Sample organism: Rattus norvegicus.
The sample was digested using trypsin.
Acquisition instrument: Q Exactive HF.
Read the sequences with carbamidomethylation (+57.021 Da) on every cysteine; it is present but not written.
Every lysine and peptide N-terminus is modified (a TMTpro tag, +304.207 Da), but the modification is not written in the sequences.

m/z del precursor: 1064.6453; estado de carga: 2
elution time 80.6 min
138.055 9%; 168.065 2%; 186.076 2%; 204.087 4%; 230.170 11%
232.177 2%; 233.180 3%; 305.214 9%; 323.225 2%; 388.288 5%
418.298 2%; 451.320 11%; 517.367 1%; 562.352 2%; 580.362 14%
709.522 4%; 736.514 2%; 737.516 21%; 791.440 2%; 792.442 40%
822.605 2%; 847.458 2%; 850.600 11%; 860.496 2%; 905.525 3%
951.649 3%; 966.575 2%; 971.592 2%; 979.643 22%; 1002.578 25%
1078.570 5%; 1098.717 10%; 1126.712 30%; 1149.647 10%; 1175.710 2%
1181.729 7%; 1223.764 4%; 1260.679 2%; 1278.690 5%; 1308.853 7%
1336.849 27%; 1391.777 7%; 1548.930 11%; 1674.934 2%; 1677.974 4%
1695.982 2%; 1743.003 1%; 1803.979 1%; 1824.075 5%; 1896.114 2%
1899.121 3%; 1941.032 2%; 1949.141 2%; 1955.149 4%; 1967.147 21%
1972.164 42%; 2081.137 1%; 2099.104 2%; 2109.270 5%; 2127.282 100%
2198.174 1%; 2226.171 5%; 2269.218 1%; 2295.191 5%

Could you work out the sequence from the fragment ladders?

Taking the precursor at m/z 1064.6453 with its charge of 2+, we get a neutral mass of 2127.276 Da.

Reading the y ions from the C-terminus, with water plus a proton (19.018) as the start:
y1 451.320: +432.302 = K(+304.21)
y2 580.362: +129.042 = E
y4 792.442: +212.080 = possibly D + P (order not shown)
y5 905.525: +113.083 = L/I
y6 1002.578: +97.053 = P
y7 1149.647: +147.069 = F
y8 1278.690: +129.043 = E
y9 1391.777: +113.087 = L/I
From the final y ion to the full peptide (MH+): 736.51 = K(+304.21) with the terminal +304.21

With a proton (1.007) as the starting point, the b ladder from the N-terminus reads:
b1 737.516: +736.509 = K(+304.21) with the terminal +304.21
b2 850.600: +113.084 = L/I
b3 979.643: +129.043 = E
b4 1126.712: +147.069 = F
b5 1223.764: +97.052 = P
b6 1336.849: +113.085 = L/I
b8 1548.930: +212.081 = possibly D + P (order not shown)
b9 1677.974: +129.044 = E
Whole peptide (MH+, less water) minus the last b ion: 432.30 = K(+304.21)

These singly charged ions give only part of the sequence: KLEFPL(212.081 Da)EK. I and L are not distinguished.

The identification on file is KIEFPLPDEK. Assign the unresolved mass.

The gap of 212.081 is PD, calculated 212.080.
Its calculated mass is 2127.276 Da, and the precursor gives 2127.276.

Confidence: firm
Assigned peaks: cleaved tag 305.21; y1+ 451.32; y2-H2O+ 562.35; y2+ 580.36; a1+ 709.52; b1+ 737.52; y4+ 792.44; a2+ 822.61; b2+ 850.60; y5+ 905.53; a3+ 951.65; b3+ 979.64; y6+ 1002.58; a4+ 1098.72; b4+ 1126.71; y7+ 1149.65; b5+ 1223.76; y8-H2O+ 1260.68; y8+ 1278.69; a6+ 1308.85; b6+ 1336.85; y9+ 1391.78; b8+ 1548.93; b9+ 1677.97